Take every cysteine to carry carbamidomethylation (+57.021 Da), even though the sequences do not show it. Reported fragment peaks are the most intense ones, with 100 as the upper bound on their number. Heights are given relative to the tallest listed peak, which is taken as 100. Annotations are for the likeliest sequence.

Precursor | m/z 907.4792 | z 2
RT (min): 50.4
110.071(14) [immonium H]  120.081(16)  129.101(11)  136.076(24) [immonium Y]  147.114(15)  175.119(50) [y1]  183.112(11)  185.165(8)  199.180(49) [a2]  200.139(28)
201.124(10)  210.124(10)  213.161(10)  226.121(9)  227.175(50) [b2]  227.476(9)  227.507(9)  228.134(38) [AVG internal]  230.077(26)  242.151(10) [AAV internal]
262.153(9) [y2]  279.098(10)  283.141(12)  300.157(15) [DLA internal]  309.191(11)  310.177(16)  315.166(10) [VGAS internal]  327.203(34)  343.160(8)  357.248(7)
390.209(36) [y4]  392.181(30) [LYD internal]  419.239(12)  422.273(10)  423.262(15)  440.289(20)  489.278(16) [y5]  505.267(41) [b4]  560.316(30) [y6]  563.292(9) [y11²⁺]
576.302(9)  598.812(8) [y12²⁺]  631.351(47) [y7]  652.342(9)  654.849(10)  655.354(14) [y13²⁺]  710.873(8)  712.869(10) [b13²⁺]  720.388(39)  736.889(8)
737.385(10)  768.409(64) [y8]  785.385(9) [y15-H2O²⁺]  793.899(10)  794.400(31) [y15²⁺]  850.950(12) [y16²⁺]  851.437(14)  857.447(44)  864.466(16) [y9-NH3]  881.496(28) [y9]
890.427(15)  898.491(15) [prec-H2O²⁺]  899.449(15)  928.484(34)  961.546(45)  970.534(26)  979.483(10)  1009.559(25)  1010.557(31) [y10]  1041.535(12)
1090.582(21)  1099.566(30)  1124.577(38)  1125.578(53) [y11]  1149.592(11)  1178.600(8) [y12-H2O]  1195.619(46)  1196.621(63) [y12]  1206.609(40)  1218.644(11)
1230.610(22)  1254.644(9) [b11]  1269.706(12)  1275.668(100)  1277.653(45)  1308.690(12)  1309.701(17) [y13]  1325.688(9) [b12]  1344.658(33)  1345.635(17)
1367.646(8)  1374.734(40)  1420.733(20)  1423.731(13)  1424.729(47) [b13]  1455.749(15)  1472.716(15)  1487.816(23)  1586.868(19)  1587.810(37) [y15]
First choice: LLYDLADQ[Deamidated]LHAAVGASR
Reliability: 0.90
Mods: deamidation on Q8
Monoisotopic mass: 1812.9370 Da
Matched intensity: 43%
Bond coverage: 14 of 16
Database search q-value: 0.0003
From protein: Electron transfer flavoprotein subunit alpha, mitochondrial (ETFA, Q2KJE4)
Residues: 233-249
Neutral mass: 1812.944 Da

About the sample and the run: The specimen is from Bos taurus. Sample details: strain: Holstein; material: rumen epithelium. Peptides were generated by digestion with trypsin. The instrument in this experiment was Q Exactive HF; ions were fragmented by HCD.